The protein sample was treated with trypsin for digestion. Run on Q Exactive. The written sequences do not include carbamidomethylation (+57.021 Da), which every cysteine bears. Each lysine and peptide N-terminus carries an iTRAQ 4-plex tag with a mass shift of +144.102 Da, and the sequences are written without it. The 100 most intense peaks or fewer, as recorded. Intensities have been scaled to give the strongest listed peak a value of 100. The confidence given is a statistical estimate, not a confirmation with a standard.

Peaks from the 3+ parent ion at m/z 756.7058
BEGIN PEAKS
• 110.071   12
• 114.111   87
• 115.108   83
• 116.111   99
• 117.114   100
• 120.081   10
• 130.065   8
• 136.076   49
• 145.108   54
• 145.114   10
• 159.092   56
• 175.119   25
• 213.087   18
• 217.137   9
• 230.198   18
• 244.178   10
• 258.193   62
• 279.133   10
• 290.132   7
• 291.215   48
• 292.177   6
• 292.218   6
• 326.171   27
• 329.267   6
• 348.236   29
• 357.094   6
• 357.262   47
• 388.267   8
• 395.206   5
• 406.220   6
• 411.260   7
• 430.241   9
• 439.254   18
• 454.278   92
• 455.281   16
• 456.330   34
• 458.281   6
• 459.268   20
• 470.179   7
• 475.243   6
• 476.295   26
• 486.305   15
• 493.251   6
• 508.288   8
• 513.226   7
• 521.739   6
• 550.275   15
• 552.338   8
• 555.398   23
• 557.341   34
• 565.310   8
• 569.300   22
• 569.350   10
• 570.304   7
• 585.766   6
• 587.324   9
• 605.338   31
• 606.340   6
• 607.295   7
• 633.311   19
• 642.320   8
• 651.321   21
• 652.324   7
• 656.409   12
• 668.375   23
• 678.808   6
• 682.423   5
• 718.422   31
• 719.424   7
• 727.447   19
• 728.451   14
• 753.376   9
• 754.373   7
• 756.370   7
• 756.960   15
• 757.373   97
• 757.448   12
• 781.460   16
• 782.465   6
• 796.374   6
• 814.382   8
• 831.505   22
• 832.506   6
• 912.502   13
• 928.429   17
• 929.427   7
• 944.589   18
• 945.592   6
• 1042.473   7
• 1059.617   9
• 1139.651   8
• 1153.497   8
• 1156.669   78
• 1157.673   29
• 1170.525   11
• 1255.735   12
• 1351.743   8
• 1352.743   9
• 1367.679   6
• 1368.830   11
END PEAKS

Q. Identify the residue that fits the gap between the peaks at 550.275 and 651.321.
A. The interval measures 101.046 and matches threonine (T), residue mass 101.048.

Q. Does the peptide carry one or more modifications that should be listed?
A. No modification to report.

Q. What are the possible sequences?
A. FNSGTYNNQWMIVDYK - 99%

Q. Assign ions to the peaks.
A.
reporter	114.11
reporter	115.11
reporter	116.11
reporter	117.11
Imm-F	120.08
Imm-Y	136.08
whole tag	145.11
Imm-W	159.09
y1	291.22
b1	292.18
y1 isotope	292.22
y4-NH3²⁺	326.17
b2	406.22
y2	454.28
y2 isotope	455.28
b3-H2O	475.24
b3	493.25
b4	550.28
y3	569.30
y3 isotope	570.30
b5-H2O	633.31
b5	651.32
b5 isotope	652.32
y4	668.38
y5	781.46
y5 isotope	782.47
b6-H2O	796.37
b6	814.38
y6	912.50
b7	928.43
b7 isotope	929.43
b8	1042.47
b9-NH3	1153.50
b9	1170.53

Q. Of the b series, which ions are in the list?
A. b1, b2, b3, b4, b5, b6, b7, b8 and b9.

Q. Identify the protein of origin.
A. Putative phospholipase B-like 2 (Plbd2, Q3TCN2), residues 374 to 389.

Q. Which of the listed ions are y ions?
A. y1, y2, y3, y4, y5 and y6.